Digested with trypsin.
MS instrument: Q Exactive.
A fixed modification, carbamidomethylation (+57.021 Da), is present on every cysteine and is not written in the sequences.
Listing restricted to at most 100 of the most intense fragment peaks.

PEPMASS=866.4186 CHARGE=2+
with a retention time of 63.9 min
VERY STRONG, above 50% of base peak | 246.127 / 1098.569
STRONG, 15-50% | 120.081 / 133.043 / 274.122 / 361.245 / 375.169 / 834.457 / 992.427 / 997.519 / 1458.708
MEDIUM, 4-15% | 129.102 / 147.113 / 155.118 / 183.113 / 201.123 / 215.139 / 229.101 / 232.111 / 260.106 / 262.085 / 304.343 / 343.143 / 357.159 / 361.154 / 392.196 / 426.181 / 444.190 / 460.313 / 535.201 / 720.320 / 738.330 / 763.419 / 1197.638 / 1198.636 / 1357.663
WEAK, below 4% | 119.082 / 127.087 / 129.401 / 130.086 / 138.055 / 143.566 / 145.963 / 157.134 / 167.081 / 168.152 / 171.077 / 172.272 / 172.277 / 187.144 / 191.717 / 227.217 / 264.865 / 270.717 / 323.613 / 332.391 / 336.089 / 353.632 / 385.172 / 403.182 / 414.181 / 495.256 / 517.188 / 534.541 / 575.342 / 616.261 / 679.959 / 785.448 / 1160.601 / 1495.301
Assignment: CLTCVTYATSDVTIK (prob. 99%)
Monoisotopic mass: 1730.8219 Da
Precursor error: +0.4 ppm
Intensity explained: 71%
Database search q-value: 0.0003
Neutral mass: 1730.823 Da
Specificity: one end was not made by the enzyme
Labelled peaks:
129.102	y1-H2O
130.086	y1-NH3
133.043	a1
147.113	y1
183.113	internal VT-H2O
187.144	internal LT-CO
201.123	internal VT
215.139	internal LT
232.111	internal CV-CO
246.127	a2
260.106	internal CV
262.085	internal TC
274.122	b2
343.143	internal TCV-H2O
357.159	b3-H2O
361.154	internal TCV
361.245	y3
375.169	b3
403.182	internal TSDV
460.313	y4
517.188	b4-H2O
535.201	b4
575.342	y5
616.261	b5-H2O
763.419	y7
834.457	y8
997.519	y9
1098.569	y10
1197.638	y11
1198.636	y11 isotope
1357.663	y12
1458.708	y13